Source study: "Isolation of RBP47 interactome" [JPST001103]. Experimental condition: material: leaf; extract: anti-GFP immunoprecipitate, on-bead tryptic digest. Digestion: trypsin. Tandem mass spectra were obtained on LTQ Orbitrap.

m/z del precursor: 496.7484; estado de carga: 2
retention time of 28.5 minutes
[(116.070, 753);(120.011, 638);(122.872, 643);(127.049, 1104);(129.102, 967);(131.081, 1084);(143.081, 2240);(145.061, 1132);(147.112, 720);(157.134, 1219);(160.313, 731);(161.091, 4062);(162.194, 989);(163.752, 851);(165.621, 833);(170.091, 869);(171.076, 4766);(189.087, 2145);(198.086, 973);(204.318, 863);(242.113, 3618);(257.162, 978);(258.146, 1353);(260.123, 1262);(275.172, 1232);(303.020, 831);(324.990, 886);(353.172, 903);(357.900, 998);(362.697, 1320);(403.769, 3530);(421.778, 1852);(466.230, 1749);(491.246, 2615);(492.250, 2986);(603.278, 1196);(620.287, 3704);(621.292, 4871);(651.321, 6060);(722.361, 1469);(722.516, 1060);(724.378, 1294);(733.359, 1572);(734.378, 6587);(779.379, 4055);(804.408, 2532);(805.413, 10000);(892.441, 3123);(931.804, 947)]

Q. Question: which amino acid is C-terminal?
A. Lysine (K)

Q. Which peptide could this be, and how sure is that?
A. TSALESEQK
How sure: 99%

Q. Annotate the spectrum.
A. 171.08 (b2-H2O+), 161.09 (a2+), 620.29 (y5+), 242.11 (b3-H2O+), 491.25 (y4+), 804.41 (y7+), 189.09 (b2+), 258.15 (y2-NH3+), 260.12 (b3+), 275.17 (y2+), 257.16 (y2-H2O+), 129.10 (y1-H2O+), 147.11 (y1+)

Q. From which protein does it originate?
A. Srp40 C-terminal domain-containing protein (At5g57120, A0A178UMD7), residues 7 to 15 (other genes whose proteins hold it: 2).

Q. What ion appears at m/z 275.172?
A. At m/z 275.172 the ion is y2+, which denotes the last 2 residues (QK), charge 1+.

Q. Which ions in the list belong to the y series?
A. y1, y2, y4, y5 and y7.

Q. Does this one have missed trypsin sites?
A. None were missed.